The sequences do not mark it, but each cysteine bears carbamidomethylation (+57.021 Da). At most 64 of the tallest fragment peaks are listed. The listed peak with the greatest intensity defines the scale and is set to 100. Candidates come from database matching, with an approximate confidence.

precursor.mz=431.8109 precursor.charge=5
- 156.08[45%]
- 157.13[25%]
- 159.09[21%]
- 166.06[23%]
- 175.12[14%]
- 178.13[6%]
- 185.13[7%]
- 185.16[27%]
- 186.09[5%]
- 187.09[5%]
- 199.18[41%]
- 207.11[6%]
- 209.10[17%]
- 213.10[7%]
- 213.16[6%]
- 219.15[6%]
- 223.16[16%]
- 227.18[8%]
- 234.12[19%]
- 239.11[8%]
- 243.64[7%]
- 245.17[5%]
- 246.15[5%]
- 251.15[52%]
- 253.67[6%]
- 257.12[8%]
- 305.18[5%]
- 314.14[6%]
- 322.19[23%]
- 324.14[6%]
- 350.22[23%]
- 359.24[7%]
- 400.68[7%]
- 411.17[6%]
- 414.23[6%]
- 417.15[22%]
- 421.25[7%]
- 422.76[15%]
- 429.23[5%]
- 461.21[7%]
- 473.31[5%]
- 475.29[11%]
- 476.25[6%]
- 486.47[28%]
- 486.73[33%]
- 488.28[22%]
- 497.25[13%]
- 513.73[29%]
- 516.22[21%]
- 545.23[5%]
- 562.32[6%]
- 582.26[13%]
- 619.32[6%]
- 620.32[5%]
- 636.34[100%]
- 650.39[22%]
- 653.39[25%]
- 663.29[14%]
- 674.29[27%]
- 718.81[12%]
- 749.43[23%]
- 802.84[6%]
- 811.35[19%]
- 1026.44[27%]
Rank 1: VIHALGQSWHPEHFVCTH
Chance of being right: 0.99
Other candidates: none found
Molecular formula: C98H139N29O25S
Theoretical neutral mass: 2154.0218 Da
Precursor error: -1.7 ppm
Cleavages seen: 13 of 17
Protein: Leupaxin (LPXN, O60711)
Protein positions: 163-180
Species: Homo sapiens
Residues whose order the peaks leave open: V1-I2, G6-Q7, S8-W9, P11-E12
Peak annotations: y1 = 156.08, imm W = 159.09, a2 = 185.16, b2 = 213.16, y2-H2O = 239.11, y2 = 257.12, int. IHA = 322.19, b3 = 350.22, y6^2 = 400.68, int. SWH = 411.17, y3 = 417.15, b4 = 421.25, y8^2 = 513.73, y4 = 516.22, y9^2 = 582.26, y5 = 663.29, y11^2 = 718.81, y13-NH3^2 = 802.84, y13^2 = 811.35, y8 = 1026.44

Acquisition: The specimen is from Homo sapiens. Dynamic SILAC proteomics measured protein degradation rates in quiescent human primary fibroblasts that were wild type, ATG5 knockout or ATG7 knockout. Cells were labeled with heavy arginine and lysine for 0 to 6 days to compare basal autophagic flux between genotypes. The spectra were recorded with HCD fragmentation.